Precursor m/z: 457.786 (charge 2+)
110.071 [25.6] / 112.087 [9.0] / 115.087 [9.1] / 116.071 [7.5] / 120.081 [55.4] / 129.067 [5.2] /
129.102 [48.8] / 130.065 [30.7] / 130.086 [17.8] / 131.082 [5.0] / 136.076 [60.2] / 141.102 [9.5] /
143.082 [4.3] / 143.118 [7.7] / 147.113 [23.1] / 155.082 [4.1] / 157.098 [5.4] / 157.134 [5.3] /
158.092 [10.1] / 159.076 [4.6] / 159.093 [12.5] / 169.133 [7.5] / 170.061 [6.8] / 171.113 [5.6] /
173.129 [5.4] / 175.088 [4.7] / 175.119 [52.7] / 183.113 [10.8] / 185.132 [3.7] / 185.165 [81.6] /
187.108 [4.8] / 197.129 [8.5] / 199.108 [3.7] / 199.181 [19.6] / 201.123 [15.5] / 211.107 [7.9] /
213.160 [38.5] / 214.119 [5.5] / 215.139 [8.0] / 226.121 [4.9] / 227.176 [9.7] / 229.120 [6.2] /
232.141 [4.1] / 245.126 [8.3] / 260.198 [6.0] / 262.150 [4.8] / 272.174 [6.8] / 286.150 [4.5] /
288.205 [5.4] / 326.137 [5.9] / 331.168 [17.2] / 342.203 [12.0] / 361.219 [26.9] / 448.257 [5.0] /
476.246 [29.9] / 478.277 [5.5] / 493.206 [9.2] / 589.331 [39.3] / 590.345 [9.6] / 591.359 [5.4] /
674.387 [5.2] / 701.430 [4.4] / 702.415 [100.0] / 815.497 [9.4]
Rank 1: VILLDVSR [very high]
Modified residues: none
Elemental formula: C41H75N11O12
Calculated mass: 913.5597 Da
Share of listed intensity explained: 48%
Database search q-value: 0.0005
From protein: RAB3 GTPase activating non-catalytic protein subunit 2 (RAB3GAP2, G1SZA3)
Location: 444-451
Observed mass: 913.557 Da
Peak assignments: R-NH3 immonium (112.087), y1-NH3 (158.092), y1 (175.119), a2 (185.165), internal-VS (187.108), internal-IL-CO (199.181), internal-LD-CO (201.123), b2 (213.160), internal-IL (227.176), internal-LD (229.120), y2-NH3 (245.126), y2 (262.150), internal-LLD (342.203), y3 (361.219), y4 (476.246), y5 (589.331), y6 (702.415), y7 (815.497)

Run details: The sample analysed here came from Oryctolagus cuniculus. Recorded for this sample: material: brain-derived extracellular vesicles. Proteolysis: trypsin. The experiment used Orbitrap Exploris 240 as its mass spectrometer.